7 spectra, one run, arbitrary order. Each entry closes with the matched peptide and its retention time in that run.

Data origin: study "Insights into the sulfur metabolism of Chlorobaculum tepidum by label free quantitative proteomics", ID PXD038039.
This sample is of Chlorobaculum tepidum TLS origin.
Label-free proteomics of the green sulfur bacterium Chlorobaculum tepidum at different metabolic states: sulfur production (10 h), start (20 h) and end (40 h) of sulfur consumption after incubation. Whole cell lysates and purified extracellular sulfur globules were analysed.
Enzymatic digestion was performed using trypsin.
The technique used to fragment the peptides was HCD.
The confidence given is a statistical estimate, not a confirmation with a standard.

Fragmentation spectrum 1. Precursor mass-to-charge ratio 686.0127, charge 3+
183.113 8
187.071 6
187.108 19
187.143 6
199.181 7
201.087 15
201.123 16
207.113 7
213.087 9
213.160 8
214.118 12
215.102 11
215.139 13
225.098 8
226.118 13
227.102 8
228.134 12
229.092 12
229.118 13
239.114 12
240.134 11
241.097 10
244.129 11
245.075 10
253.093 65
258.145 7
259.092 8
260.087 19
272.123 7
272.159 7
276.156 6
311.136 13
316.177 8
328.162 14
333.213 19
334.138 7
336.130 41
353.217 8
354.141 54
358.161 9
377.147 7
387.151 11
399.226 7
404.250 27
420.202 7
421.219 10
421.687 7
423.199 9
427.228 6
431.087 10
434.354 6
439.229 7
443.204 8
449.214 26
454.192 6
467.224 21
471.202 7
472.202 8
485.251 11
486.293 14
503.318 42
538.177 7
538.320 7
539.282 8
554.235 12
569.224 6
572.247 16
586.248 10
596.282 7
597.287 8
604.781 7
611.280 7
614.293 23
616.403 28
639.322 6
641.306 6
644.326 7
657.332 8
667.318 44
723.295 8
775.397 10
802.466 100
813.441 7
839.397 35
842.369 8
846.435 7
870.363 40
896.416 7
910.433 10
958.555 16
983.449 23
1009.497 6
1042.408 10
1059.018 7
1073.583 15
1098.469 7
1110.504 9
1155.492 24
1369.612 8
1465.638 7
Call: SGDYDKGFIDGVDAIVASVK [very strong, 99%]
Ion assignments: y8 = 802.466 | y5 = 503.318 | b8 = 870.363 | y6 = 616.403 | y4 = 404.250 | b11 = 1155.492 | b9 = 983.449 | y3 = 333.213 | b3 = 260.087 | y10 = 958.555 | y11 = 1073.583 | y5-NH3 = 486.293 | int(DGVD) = 387.151 | int(VAS-H2O) = 240.134 | a8 = 842.369 | b7 = 723.295 | b10 = 1098.469 | int(DGV) = 272.123 | int(VAS) = 258.145 | int(VDAI) = 399.226 | b5 = 538.177
tR = 165.2 min

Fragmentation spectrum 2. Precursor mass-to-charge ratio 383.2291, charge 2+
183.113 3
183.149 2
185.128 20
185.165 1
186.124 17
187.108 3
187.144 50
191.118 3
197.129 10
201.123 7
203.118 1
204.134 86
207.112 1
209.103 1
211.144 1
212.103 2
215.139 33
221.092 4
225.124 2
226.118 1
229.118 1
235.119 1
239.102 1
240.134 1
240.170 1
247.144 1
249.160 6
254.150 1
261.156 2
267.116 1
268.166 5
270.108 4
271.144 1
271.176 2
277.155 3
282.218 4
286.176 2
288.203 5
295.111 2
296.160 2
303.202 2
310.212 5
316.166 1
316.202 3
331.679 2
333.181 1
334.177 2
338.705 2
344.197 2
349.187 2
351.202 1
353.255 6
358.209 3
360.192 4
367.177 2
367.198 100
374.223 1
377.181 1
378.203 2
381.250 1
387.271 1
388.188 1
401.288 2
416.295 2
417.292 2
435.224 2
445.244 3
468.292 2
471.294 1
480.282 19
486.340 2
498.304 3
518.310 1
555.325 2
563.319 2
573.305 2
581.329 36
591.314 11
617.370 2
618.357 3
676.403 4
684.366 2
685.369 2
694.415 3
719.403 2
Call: ALTLYGK [very strong, 99%]
Ion assignments: y3 = 367.198 | y2 = 204.134 | int(LT-CO) = 187.144 | y5 = 581.329 | int(LT) = 215.139 | b2 = 185.128 | y4 = 480.282 | y2-H2O = 186.124 | int(LT-H2O) = 197.129 | int(LY-CO) = 249.160 | b3-H2O = 268.166 | int(YG) = 221.092 | y6-H2O = 676.403 | int(TLY-H2O) = 360.192 | y2-NH3 = 187.108 | y6 = 694.415 | int(LY) = 277.155 | int(TLY) = 378.203 | y3-H2O = 349.187 | b3 = 286.176 | int(LYG) = 334.177 | y5-H2O = 563.319 | y6-H2O++ = 338.705 | int(TLYG) = 435.224 | p-H2O++ = 374.223 | b4-H2O = 381.250
tR = 70.9 min

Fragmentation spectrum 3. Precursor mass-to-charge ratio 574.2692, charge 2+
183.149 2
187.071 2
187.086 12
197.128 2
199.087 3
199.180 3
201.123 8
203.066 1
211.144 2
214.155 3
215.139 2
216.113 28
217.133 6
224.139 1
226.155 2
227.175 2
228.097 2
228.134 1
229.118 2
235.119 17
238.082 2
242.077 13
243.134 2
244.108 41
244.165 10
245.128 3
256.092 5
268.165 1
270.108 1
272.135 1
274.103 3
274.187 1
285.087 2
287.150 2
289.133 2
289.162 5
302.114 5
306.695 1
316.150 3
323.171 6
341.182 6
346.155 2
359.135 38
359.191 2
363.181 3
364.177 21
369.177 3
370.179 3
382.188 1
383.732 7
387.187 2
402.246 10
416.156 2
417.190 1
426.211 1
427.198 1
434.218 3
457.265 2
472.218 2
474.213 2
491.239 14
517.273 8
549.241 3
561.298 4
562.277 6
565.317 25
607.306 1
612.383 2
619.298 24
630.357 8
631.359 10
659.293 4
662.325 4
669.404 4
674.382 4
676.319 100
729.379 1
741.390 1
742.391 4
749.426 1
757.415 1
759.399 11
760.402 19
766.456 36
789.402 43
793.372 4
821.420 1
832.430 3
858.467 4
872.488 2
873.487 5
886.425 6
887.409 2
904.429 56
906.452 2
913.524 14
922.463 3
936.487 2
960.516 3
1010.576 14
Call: GWDLGGAGAGMR [very strong, 99%]
Ion assignments: y8 = 676.319 | y10 = 904.429 | y9 = 789.402 | b2 = 244.108 | b3 = 359.135 | a2 = 216.113 | y7 = 619.298 | y5 = 491.239 | int(DL-CO) = 201.123 | y10-H2O = 886.425 | y6 = 562.277 | int(WD) = 302.114 | y8-NH3 = 659.293 | y3 = 363.181 | y4 = 434.218 | y3-NH3 = 346.155 | y10-NH3 = 887.409 | y5-NH3 = 474.213 | int(DL) = 229.118 | b4 = 472.218 | y2-NH3 = 289.133 | int(LGG) = 228.134 | y4-NH3 = 417.190
Looks chimeric with: HPFPGPGLAVR, 2+, precursor 574.32. Ions: b2 = 235.119 | y2 = 274.187 | b3 = 382.188 | y6 = 612.383 | y7 = 669.404 | y8 = 766.456 | y9 = 913.524 | y10 = 1010.576
tR = 96.3 min

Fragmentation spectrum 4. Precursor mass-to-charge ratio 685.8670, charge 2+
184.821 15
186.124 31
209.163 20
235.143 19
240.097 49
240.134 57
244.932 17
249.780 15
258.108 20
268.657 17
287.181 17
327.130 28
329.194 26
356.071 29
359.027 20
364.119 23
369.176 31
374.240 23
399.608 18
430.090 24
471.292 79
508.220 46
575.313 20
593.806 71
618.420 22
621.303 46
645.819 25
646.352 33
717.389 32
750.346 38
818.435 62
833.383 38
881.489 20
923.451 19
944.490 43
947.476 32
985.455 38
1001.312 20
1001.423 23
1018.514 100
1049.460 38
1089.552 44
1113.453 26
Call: IAPAAETAASNGAVK [very strong, 99%]
Ion assignments: y11 = 1018.514 | y13++ = 593.806 | y9 = 818.435 | int(APA) = 240.134 | y12 = 1089.552 | y7 = 646.352 | y8 = 717.389 | y10 = 947.476 | int(PAAE) = 369.176 | y4 = 374.240 | y6 = 575.313
Looks chimeric with: EQSEM[Oxidation]EIDM[Oxidation]AR, 2+, precursor 685.78. Ions: b2 = 258.108 | y4 = 508.220 | y5 = 621.303 | y6 = 750.346 | y9 = 1113.453
tR = 52.2 min

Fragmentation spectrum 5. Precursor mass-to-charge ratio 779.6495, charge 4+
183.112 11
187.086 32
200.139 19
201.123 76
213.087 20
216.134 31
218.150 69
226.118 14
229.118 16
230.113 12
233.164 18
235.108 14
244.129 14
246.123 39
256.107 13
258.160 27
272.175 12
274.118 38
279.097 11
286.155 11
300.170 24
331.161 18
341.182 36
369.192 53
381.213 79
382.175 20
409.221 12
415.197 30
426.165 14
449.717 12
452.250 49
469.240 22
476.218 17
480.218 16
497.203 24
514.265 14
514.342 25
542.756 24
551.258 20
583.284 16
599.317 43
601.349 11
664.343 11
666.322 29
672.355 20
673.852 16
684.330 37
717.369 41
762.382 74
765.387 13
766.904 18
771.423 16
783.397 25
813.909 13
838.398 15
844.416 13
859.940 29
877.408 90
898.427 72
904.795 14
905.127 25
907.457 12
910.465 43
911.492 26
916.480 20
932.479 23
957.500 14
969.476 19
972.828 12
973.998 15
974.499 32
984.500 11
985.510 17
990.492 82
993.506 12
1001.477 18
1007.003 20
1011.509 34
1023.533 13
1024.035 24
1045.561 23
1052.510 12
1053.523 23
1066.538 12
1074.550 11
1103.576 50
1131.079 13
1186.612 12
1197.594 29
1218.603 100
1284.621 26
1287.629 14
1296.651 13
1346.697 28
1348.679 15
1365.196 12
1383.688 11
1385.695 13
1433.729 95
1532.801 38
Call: ISWPDKQNTVDLWVSKDILDYFAYAK [very strong, 99%]
Ion assignments: y10 = 1218.603 | y12 = 1433.729 | y7 = 877.408 | y8 = 990.492 | y3 = 381.213 | b2 = 201.123 | y6 = 762.382 | y2 = 218.150 | b3-H2O = 369.192 | y9 = 1103.576 | y4 = 452.250 | y23+++ = 910.465 | y5 = 599.317 | y12++ = 717.369 | int(SW-CO) = 246.123 | int(SW) = 274.118 | y13 = 1532.801 | int(PDKQNT) = 684.330 | int(PDK) = 341.182 | y16++ M+1 = 974.499 | int(SK) = 216.134 | int(DLW) = 415.197 | y14++ = 859.940 | y11 = 1346.697 | int(WV-CO) = 258.160 | b11 = 1284.621 | b13-H2O++ = 783.397 | y17++ M+1 = 1024.035 | int(DYFA) = 497.203 | int(LW) = 300.170 | int(PDKQ) = 469.240 | int(PD) = 213.087 | y15++ = 916.480 | int(YFA) = 382.175 | b17++ = 1007.003 | y2-H2O = 200.139 | b8 = 969.476 | y13++ = 766.904 | int(SKD) = 331.161 | int(PDKQN) = 583.284 | y11++ = 673.852 | int(DL) = 229.118 | y16++ = 973.998 | int(DYF) = 426.165 | int(VDLW) = 514.265 | int(DK) = 244.129 | int(AY) = 235.108 | int(SW-H2O) = 256.107 | y17++ = 1023.533 | y19++ = 1131.079 | b9-H2O = 1052.510 | int(LW-CO) = 272.175 | y23++ = 1365.196 | b2-H2O = 183.112 | int(WV) = 286.155 | int(DY) = 279.097
tR = 181.7 min

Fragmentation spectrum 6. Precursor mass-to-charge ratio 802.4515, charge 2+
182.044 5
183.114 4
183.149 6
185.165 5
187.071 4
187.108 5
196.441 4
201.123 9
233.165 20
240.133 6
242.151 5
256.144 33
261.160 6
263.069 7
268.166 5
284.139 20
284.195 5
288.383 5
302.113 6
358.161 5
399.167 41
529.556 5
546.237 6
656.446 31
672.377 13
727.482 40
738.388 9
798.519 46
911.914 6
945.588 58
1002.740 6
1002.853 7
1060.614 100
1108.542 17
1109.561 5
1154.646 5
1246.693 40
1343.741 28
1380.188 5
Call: LFPWDFAAGVLLVR [very strong, 99%]
Ion assignments: y10 = 1060.614 | y9 = 945.588 | y8 = 798.519 | int(PWD) = 399.167 | y7 = 727.482 | y11 = 1246.693 | int(PW-CO) = 256.144 | y6 = 656.446 | y12 = 1343.741 | int(PW) = 284.139 | a2 = 233.165 | y12++ = 672.377 | b2 = 261.160 | int(FPWD) = 546.237 | int(WD) = 302.113
tR = 191.9 min

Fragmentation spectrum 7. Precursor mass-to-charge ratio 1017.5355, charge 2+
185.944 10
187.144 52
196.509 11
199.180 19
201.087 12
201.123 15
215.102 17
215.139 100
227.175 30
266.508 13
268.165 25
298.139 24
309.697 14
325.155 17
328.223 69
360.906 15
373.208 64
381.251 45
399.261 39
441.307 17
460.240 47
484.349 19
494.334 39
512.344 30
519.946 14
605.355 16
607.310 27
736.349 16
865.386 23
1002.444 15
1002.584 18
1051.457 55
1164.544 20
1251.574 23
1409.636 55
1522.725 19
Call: TIILALGTSIGEEEFSPEK [very strong, 99%]
Ion assignments: b2 = 215.139 | b3 = 328.223 | y3 = 373.208 | y9 = 1051.457 | y13 = 1409.636 | a2 = 187.144 | y4 = 460.240 | b5-H2O = 494.334 | int(II) = 227.175 | b5 = 512.344 | y5 = 607.310 | y11 = 1251.574 | y7 = 865.386 | y10 = 1164.544 | y14 = 1522.725 | int(II-CO) = 199.180 | a5 = 484.349 | b4 = 441.307 | y6 = 736.349 | int(SI) = 201.123
tR = 159.5 min